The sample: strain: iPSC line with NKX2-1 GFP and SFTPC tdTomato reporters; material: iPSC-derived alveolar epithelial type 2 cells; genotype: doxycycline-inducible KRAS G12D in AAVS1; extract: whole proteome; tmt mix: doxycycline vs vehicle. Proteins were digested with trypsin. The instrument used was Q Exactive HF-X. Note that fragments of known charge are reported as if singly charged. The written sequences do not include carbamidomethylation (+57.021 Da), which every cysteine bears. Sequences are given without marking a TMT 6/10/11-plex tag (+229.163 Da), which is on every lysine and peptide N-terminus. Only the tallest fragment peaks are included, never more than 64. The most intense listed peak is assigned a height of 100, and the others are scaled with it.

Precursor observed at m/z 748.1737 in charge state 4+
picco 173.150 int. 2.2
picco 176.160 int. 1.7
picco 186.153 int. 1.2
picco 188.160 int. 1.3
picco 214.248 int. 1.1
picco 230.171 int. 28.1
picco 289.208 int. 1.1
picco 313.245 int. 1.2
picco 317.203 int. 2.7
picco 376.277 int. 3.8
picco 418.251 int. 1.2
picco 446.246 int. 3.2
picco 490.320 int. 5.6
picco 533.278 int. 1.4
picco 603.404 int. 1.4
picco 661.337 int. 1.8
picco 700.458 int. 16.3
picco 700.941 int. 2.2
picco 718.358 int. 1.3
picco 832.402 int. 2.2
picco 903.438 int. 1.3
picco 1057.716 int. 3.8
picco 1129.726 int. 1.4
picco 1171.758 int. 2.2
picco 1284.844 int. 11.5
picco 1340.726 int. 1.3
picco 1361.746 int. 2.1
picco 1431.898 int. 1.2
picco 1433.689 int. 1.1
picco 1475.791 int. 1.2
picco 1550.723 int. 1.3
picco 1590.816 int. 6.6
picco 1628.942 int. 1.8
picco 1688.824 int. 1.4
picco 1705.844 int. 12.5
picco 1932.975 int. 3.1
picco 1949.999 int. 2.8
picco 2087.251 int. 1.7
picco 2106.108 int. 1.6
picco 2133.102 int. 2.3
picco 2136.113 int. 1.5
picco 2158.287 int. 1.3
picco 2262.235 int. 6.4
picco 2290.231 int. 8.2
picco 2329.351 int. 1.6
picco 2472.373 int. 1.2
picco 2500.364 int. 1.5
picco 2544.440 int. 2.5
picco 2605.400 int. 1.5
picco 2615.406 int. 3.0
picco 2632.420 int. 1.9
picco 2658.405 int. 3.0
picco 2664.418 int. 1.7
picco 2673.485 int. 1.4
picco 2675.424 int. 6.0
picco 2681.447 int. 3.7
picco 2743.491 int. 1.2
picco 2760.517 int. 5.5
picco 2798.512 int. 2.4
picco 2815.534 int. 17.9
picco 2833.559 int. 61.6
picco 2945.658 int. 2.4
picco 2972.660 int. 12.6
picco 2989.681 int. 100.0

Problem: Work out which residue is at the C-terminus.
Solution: Residue: lysine (K).

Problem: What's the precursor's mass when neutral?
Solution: Computed: 2988.666 Da. Method: (m/z − 1.00728) × 4.

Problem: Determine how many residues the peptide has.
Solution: Length: 19 residues.

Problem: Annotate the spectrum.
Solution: 376.277 is y(1)+; 490.320 is y(2)+; 603.404 is y(3)+; 700.458 is y(4)+; 1057.716 is y(5)+; 1171.758 is y(6)+; 1284.844 is y(7)+; 1628.942 is y(10)+; 2087.251 is y(12)+; 2158.287 is y(13)+; 2329.351 is y(15)+; 2544.440 is y(17)+; 2673.485 is y(18)+; 317.203 is b(1)+; 446.246 is b(2)+; 533.278 is b(3)+; 661.337 is b(4)+; 718.358 is b(5)+; 832.402 is b(6)+; 903.438 is b(7)+; 1361.746 is b(9)+; 1475.791 is b(10)+; 1590.816 is b(11)+; 1705.844 is b(12)+; 1932.975 is b(14)+; 2290.231 is b(15)+; 2500.364 is b(17)+; 1688.824 is b(12)-NH3+; 289.208 is a(1)+; 418.251 is a(2)+; 2262.235 is a(15)+; 2472.373 is a(17)+; 2989.681 is prec+; 230.171 is intact tag

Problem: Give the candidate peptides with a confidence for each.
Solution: SESQGNATKNDDLNKPINK
Match probability: 0.99

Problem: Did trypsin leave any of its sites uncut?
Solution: Total missed: 1 (after K9).

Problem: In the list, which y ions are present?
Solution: y1, y2, y3, y4, y5, y6, y7, y10, y12, y13, y15, y17 and y18.